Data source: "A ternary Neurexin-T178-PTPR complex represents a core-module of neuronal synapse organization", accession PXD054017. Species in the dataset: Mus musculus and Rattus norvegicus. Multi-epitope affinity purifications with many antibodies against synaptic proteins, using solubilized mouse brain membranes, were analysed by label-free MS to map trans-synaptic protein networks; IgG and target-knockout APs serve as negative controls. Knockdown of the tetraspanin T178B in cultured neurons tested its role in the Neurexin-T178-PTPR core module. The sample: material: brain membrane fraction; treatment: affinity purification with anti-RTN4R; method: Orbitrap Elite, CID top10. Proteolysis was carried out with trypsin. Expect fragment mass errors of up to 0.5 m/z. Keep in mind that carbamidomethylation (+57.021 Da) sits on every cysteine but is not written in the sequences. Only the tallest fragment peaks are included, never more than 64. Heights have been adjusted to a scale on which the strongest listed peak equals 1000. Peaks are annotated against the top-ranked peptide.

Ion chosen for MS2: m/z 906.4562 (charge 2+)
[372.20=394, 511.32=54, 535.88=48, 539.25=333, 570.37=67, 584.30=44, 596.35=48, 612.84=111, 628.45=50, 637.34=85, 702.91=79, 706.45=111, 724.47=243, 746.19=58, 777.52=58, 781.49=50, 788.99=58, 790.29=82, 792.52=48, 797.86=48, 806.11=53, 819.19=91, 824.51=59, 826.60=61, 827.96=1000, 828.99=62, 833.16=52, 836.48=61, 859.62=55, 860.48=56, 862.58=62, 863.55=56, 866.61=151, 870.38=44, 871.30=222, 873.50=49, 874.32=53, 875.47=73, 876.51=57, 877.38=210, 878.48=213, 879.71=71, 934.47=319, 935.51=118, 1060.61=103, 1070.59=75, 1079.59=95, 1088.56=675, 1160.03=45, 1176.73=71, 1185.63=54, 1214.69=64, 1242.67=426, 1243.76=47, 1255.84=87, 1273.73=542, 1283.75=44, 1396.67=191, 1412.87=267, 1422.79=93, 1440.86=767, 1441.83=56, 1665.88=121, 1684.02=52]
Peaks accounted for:
m/z 372.20: y(4)
m/z 511.32: a(5)
m/z 539.25: b(5)
m/z 570.37: y(6)
m/z 612.84: b(14)-H2O²⁺
m/z 637.34: y(15)²⁺
m/z 706.45: y(8)-H2O or y(16)-H2O²⁺
m/z 724.47: y(8)
m/z 781.49: y(9)
m/z 790.29: b(8)
m/z 792.52: y(18)²⁺
m/z 819.19: y(19)-H2O²⁺
m/z 827.96: y(19)²⁺
m/z 877.38: b(9)
m/z 878.48: y(10)
m/z 934.47: b(10)
m/z 935.51: y(11)
m/z 1060.61: a(12)
m/z 1070.59: b(12)-H2O
m/z 1079.59: y(13)
m/z 1088.56: b(12)
m/z 1176.73: y(14)
m/z 1185.63: b(13)
m/z 1214.69: a(14)
m/z 1242.67: b(14)
m/z 1243.76: b(14) iso1
m/z 1273.73: y(15)
m/z 1422.79: b(16)-H2O
m/z 1440.86: b(16)
m/z 1441.83: b(16) iso1
m/z 1665.88: b(19)
Call: (+27.99)-EAGPRPPGSGPGPGPTPGAK (90%)
PTMs: formylation on the N-terminus | Molecular formula: C78H122N24O26 | Precursor mass error: +0.9 ppm | Bonds covered: 14 of 19 | Stretches of unproven order: G3-R5, P15-T16, P17-A19